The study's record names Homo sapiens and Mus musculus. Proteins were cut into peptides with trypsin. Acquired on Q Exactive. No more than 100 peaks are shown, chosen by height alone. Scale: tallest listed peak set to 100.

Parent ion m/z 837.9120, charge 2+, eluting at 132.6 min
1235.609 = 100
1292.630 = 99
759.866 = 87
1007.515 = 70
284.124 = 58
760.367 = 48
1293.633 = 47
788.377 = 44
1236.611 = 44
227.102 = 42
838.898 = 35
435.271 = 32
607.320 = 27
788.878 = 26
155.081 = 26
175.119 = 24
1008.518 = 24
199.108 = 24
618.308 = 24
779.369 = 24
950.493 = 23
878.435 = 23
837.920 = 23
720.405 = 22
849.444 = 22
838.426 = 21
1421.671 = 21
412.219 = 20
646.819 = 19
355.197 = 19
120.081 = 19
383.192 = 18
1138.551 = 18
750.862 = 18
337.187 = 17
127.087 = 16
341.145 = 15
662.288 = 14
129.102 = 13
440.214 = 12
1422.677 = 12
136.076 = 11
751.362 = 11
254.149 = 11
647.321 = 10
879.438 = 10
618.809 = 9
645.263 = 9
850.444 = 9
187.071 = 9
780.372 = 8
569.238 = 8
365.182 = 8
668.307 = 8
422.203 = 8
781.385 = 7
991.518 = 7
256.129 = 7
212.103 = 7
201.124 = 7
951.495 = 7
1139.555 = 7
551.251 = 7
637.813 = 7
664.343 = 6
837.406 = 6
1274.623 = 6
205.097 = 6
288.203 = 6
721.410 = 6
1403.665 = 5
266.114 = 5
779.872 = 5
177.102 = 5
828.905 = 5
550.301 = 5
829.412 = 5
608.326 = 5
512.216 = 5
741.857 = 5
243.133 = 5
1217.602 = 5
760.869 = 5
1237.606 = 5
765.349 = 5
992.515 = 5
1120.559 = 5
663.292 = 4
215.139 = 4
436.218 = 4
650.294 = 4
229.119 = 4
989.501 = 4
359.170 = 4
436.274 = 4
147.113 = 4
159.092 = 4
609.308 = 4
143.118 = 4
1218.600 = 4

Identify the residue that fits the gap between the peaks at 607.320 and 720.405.
The gap is 113.085, which matches leucine or isoleucine (L/I), residue mass 113.084.

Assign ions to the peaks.
y1 (175.119) | y2 (288.203) | y3 (435.271) | y4 (550.301) | y5 (607.320) | y6 (720.405) | y7 (849.444) | y8 (950.493) | y9 (1007.515) | y10 (1138.551) | y11 (1235.609) | y11²⁺ (618.308) | y12 (1292.630) | y12²⁺ (646.819) | y13 (1421.671) | y14²⁺ (759.866) | y15²⁺ (788.377) | b3 (254.149) | b4 (383.192) | b5 (440.214) | b7 (668.307) | y9-H2O (989.501) | y11-H2O (1217.602) | y11-H2O²⁺ (609.308) | y12-H2O (1274.623) | y12-H2O²⁺ (637.813) | y13-H2O (1403.665) | y14-H2O²⁺ (750.862) | y15-H2O²⁺ (779.369) | b4-H2O (365.182) | b5-H2O (422.203) | b7-H2O (650.294) | a2 (129.102) | a4 (355.197) | a5 (412.219) | parent-H2O²⁺ (828.905) | int(GP-CO) (127.087) | int(GP) (155.081) | int(EG) (187.071) | int(PE-CO) (199.108) | int(EL-CO) (215.139) | int(PE) (227.102) | int(EL) (243.133) | int(GPE-H2O) (266.114) | int(GPE) (284.124) | int(GPEG) (341.145) | int(PEGPM) (512.216) | int(PEGPMG) (569.238) | imm(F) (120.081) | y3 M+1 (436.274) | y5 M+1 (608.326) | y11²⁺ M+1 (618.809) | y12²⁺ M+1 (647.321) | y6 M+1 (721.410) | y14-H2O²⁺ M+1 (751.362) | y14²⁺ M+1 (760.367) | y14²⁺ M+2 (760.869) | y15-H2O²⁺ M+1 (779.872) | y15-H2O²⁺ M+2 (780.372) | y15²⁺ M+1 (788.878) | parent-H2O²⁺ M+1 (829.412) | y7 M+1 (850.444) | y8 M+1 (951.495) | y9 M+1 (1008.518) | y10 M+1 (1139.555) | y11-H2O M+1 (1218.600) | y11 M+1 (1236.611) | y11 M+2 (1237.606) | y12 M+1 (1293.633) | y13 M+1 (1422.677)

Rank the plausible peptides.
#1 VGPEGPMGTELGDFLR (prob. 0.99)

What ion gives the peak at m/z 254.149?
At m/z 254.149 the ion is b3, which denotes the first 3 residues (VGP), charge 1+.